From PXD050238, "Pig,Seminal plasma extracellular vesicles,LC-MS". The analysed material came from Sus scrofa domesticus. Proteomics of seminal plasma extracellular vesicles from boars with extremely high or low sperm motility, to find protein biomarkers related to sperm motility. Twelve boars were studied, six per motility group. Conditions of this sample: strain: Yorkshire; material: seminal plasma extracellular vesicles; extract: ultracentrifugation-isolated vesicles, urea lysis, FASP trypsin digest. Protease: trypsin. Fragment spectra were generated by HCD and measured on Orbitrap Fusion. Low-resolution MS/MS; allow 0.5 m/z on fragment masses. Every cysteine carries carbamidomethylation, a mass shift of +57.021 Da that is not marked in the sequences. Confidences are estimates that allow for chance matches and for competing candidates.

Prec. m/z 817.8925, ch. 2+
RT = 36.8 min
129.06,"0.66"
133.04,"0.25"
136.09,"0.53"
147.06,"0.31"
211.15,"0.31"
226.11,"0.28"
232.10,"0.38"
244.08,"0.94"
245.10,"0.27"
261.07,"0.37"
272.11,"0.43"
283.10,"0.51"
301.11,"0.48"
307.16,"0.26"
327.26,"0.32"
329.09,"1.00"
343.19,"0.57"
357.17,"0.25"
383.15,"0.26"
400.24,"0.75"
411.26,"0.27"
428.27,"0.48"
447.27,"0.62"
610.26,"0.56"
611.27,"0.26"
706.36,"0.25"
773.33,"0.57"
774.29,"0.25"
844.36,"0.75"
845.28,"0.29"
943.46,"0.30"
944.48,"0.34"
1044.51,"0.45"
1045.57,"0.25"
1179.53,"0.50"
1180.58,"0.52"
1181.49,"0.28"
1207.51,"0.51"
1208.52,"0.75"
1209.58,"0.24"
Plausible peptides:
1) VGDGVYTVAYYGENK: 99%
Chemical formula: C74H107N17O25
Calculated mass: 1633.7624 Da
Error: +4.9 ppm
Cleavages seen: 11 of 14
Observed mass: 1633.770 Da
Residues the ladder does not order: V1-D3, G12-E13
What each peak is: 147.06: y1, 261.07: y2, 447.27: y4, 610.26: y5, 773.33: y6, 844.36: y7, 943.46: y8, 1044.51: y9, 1207.51: y10, 272.11: b3, 329.09: b4, 428.27: b5, 129.06: a2, 244.08: a3, 301.11: a4, 400.24: a5, 136.09: immonium Y, 611.27: y5 isotope, 774.29: y6 isotope, 845.28: y7 isotope, 1045.57: y9 isotope